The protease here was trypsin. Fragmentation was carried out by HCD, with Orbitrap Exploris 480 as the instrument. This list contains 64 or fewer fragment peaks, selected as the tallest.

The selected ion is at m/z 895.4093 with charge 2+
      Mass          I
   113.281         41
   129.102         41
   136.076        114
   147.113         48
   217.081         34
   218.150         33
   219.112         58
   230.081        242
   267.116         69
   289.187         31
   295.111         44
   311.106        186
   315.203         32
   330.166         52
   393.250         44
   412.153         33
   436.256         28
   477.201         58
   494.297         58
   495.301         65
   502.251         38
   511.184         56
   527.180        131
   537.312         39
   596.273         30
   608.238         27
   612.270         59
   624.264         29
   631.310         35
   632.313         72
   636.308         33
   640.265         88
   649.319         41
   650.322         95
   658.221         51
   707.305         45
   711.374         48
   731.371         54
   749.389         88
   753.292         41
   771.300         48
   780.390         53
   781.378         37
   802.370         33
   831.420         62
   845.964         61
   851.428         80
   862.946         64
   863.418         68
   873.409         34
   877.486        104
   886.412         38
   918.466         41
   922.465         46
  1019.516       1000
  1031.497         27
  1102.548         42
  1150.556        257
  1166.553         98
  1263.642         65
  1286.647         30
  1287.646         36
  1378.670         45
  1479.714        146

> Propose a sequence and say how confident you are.
YM(ox)TDIMPAANETFAAK (confident)

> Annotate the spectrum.
y1 = 147.11, y2 = 218.15, y3 = 289.19, y4 = 436.26, y7 = 780.39, y8 = 851.43, y9 = 922.47, y10 = 1019.52, y11 = 1150.56, y12 = 1263.64, y13 = 1378.67, y14 = 1479.71, b2 = 311.11, b3 = 412.15, b4 = 527.18, b5 = 640.27, b6 = 771.30, y1-18 = 129.10, y6-17 = 649.32, b6-64 = 707.31, b6-18 = 753.29, a5 = 612.27, parent-18^2 = 886.41, TD internal = 217.08, FA internal = 219.11, TDI internal = 330.17, M(ox)TDI internal = 477.20, Imm-Y = 136.08

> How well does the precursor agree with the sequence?
From the calculated m/z, 895.4104, an error of -1.2 ppm follows.

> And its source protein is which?
3-phosphoglycerate dehydrogenase (DWZ95_13940, A0A415N728, Bacteroides intestinalis), residues 245 to 260 (not unique: other genes encoding it, 1).